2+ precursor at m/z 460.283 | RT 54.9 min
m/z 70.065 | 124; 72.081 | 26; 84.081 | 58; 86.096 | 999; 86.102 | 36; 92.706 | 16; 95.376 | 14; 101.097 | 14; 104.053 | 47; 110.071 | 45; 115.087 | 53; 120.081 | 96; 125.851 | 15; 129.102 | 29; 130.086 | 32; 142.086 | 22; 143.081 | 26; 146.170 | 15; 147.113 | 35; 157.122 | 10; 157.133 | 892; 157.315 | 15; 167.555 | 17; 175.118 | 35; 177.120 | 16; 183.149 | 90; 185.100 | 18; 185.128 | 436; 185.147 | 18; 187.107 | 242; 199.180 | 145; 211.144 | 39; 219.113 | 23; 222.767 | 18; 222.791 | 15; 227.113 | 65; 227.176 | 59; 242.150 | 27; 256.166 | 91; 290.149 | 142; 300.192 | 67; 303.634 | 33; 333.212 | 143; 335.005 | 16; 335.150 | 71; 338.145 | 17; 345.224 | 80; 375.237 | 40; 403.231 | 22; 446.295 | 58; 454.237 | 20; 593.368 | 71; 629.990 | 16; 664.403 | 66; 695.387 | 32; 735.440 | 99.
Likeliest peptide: ALAAFLK[Carboxymethyl]K
Match probability: 75%
Identified fragments:
m/z 70.065 | 124 = none; 72.081 | 26 = none; 84.081 | 58 = imm(K-NH3); 86.096 | 999 = imm(L/I); 86.102 | 36 = none; 92.706 | 16 = none; 95.376 | 14 = none; 101.097 | 14 = none; 104.053 | 47 = none; 110.071 | 45 = none; 115.087 | 53 = int AA-CO; 120.081 | 96 = imm(F); 125.851 | 15 = none; 129.102 | 29 = y1-H2O; 130.086 | 32 = y1-NH3; 142.086 | 22 = none; 143.081 | 26 = int AA; 146.170 | 15 = none; 147.113 | 35 = y1; 157.122 | 10 = none; 157.133 | 892 = a2; 157.315 | 15 = none; 167.555 | 17 = none; 175.118 | 35 = none; 177.120 | 16 = none; 183.149 | 90 = none; 185.100 | 18 = none; 185.128 | 436 = b2; 185.147 | 18 = none; 187.107 | 242 = none; 199.180 | 145 = none; 211.144 | 39 = none; 219.113 | 23 = int AF; 222.767 | 18 = none; 222.791 | 15 = none; 227.113 | 65 = none; 227.176 | 59 = none; 242.150 | 27 = none; 256.166 | 91 = b3; 290.149 | 142 = int AAF; 300.192 | 67 = int LK[Carboxymethyl]; 303.634 | 33 = none; 333.212 | 143 = y2; 335.005 | 16 = none; 335.150 | 71 = none; 338.145 | 17 = none; 345.224 | 80 = none; 375.237 | 40 = none; 403.231 | 22 = int LAAF; 446.295 | 58 = y3; 454.237 | 20 = none; 593.368 | 71 = y4; 629.990 | 16 = none; 664.403 | 66 = y5; 695.387 | 32 = none; 735.440 | 99 = y6.

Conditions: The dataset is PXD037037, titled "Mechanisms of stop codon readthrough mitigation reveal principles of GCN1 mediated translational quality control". The study's record names Caenorhabditis elegans and Homo sapiens. The enzyme used for digestion was trypsin. Measured on Q Exactive HF (HCD).